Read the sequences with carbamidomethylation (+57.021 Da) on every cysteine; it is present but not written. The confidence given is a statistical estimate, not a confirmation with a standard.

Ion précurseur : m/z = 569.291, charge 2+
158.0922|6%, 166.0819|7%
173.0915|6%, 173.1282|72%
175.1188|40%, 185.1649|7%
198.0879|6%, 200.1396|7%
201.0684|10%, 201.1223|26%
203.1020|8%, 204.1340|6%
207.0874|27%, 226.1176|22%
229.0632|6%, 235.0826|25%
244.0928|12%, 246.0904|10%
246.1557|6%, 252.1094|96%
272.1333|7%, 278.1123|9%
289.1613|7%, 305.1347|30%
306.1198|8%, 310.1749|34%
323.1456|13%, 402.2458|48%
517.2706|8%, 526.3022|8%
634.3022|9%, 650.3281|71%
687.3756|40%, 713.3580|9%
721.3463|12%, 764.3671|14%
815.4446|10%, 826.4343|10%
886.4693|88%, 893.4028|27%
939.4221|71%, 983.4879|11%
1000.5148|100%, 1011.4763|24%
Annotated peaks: 158.09 -> y1-NH3; 175.12 -> y1; 235.08 -> b2-NH3; 252.11 -> b2; 272.13 -> y2-NH3; 289.16 -> y2; 305.13 -> b3-H2O; 306.12 -> b3-NH3; 323.15 -> b3; 402.25 -> y3; 517.27 -> y4; 687.38 -> y6; 815.44 -> y7; 886.47 -> y8; 983.49 -> y9-NH3; 1000.51 -> y9
Peptide: HNAQGIDINR (secure)
Formula: C46H76N18O16
Share of listed intensity explained: 50%
Cleavages seen: 8 of 9
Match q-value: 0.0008

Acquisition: The sample was digested using trypsin. The spectra were recorded on Q Exactive.